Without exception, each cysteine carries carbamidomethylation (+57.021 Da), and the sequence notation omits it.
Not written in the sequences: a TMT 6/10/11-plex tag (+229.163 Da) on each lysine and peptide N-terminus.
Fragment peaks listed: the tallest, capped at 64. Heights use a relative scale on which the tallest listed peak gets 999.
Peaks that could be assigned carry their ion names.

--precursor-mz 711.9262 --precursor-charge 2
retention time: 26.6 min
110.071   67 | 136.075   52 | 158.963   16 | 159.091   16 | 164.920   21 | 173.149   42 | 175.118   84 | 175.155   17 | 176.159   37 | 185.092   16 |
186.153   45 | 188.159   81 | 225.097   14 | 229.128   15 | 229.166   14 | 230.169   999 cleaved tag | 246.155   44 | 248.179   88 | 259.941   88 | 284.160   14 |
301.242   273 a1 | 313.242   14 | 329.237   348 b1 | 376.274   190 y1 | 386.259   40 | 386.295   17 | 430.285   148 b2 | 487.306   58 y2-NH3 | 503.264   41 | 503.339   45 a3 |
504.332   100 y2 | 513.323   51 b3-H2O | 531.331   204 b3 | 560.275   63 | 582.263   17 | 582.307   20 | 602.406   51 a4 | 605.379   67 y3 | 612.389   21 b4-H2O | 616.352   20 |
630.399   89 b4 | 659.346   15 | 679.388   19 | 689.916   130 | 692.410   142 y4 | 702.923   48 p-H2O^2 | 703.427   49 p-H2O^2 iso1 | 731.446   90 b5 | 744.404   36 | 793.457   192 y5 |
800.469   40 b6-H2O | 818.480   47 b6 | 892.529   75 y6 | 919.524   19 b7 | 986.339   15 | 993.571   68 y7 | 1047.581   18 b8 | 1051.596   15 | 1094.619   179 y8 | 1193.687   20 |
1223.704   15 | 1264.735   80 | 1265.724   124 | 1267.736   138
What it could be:
1. VTTVTSTQK (high, 99%)
Mods: only the fixed ones
Formula: C56[13C]8H113N13[15N]2O20
Calculated monoisotopic mass: 1421.8495 Da
Share of listed intensity explained: 69%
Backbone bonds with an ion: 8 of 8
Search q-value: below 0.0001
Protein's organism: Mus musculus
Order not fixed by the main ion series: none

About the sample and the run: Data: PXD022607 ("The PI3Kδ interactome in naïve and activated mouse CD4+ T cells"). Taxon: Mus musculus. Experimental condition: material: CD4+ T cell blasts; extract: streptavidin affinity purification; mixed: p110δ-AviTag vs control pull-down, unstimulated vs TCR-stimulated. Protease: trypsin. The fragmentation method was HCD, and the measurements were made on Q Exactive Plus.